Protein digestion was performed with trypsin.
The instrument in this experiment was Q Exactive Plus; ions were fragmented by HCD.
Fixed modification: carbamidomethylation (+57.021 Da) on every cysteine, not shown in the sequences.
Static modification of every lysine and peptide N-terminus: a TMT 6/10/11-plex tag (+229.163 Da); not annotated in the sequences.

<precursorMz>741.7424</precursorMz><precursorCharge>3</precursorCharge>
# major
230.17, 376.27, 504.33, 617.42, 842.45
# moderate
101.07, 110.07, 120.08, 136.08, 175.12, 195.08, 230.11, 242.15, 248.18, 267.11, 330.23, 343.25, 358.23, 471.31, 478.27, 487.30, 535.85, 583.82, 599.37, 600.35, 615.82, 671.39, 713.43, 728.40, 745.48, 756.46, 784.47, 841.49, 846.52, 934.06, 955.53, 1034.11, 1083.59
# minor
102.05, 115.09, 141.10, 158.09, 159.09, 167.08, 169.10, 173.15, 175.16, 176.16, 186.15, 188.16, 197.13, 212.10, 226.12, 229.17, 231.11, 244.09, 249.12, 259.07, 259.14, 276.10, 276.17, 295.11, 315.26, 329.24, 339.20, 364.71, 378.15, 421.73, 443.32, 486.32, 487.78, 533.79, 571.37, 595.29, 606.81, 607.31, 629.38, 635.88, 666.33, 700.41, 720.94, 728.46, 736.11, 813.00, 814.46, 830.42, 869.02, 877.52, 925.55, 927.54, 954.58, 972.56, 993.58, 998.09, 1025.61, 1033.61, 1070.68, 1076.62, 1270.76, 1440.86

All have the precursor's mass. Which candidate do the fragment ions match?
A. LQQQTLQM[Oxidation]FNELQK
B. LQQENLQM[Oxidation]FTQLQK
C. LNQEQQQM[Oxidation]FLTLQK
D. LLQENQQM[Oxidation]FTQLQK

B, that is, LQQENLQM[Oxidation]FTQLQK. b and y ions matched in the spectrum: 6 for A, 12 for B, 5 for C and 10 for D.

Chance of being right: 0.99
Peak labels:
mz,ion
101.07,imm. Q
102.05,imm. E
120.08,imm. F
230.17,whole tag
315.26,a1
343.25,b1
376.27,y1
443.32,a2
471.31,b2
486.32,y2-H2O
487.30,y2-NH3
504.33,y2
571.37,a3
599.37,b3
617.42,y3
745.48,y4
814.46,a5
842.45,b5
846.52,y5
927.54,a6
955.53,b6
993.58,y6
1076.62,y7-CH4SO
1083.59,b7